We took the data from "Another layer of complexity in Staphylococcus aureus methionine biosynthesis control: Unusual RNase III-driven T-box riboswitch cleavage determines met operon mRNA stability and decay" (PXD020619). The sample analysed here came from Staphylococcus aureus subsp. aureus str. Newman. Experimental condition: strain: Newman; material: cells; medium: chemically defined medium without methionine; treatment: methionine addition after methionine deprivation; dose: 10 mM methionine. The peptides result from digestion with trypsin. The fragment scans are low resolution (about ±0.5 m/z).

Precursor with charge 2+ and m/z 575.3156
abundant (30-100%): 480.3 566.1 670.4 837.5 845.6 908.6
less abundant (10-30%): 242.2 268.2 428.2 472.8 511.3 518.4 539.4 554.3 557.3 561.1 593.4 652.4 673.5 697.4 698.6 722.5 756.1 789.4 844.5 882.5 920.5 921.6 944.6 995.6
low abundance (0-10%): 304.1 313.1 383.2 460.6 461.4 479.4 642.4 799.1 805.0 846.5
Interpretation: AGLADEIPDIK[+8.0142] (confidence 99%)
Elemental formula: C44[13C]6H84N10[15N]2O18
Theoretical neutral mass: 1148.6169 Da
Precursor error: -0.2 ppm
Bonds covered: 9 of 10
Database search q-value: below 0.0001
Organism: Staphylococcus aureus
Order taken from the database: A1-G2
Explained peaks: 242.2: b3 | 268.2: y2 | 313.1: b4 | 383.2: y3 | 428.2: b5 | 480.3: y4 | 511.3: y9++ | 557.3: b6 | 566.1: p-H2O++ | 593.4: y5 | 642.4: a7 | 652.4: b7-H2O | 670.4: b7 | 722.5: y6 | 837.5: y7 | 882.5: b9 | 908.6: y8 | 995.6: b10